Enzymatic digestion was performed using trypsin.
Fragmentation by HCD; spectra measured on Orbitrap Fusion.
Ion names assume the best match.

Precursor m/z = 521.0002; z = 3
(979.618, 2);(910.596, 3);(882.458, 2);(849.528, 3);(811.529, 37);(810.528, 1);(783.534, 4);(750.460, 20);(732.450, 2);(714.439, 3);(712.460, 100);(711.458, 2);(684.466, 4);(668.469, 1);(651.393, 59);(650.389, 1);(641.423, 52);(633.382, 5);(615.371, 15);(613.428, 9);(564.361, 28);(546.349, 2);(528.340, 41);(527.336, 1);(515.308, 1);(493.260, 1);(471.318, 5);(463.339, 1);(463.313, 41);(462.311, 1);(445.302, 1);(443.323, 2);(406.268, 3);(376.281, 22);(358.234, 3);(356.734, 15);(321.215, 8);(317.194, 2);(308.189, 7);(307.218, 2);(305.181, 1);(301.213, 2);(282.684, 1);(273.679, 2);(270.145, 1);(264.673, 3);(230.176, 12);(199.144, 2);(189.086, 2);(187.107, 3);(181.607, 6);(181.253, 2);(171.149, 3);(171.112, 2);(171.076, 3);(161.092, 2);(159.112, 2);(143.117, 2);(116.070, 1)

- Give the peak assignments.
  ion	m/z
y1 +K[TMT6plex]	376.281
y2 +S	463.313
y3 +T	564.361
y3++	282.684
y4 +S	651.393
y5 +V	750.460
y6 +V	849.528
b1 +[TMT6plex]-A	301.213
b2 +G	358.234
b3 +L	471.318
b4 +G	528.340
b5 +I	641.423
b6 +A	712.460
b7 +V	811.529
b8 +V	910.596
y2-H2O	445.302
y3-H2O	546.349
y3-H2O++	273.679
y4-H2O	633.382
y4-H2O++	317.194
y5-H2O	732.450
b9-H2O	979.618
a3	443.323
a5	613.428
a6	684.466
a7	783.534

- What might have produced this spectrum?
  1. [TMT6plex]-AGLGIAVVSTSK[TMT6plex] (confident, 99%)

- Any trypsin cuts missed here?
  It has none.

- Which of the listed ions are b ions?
  b1, b2, b3, b4, b5, b6, b7 and b8.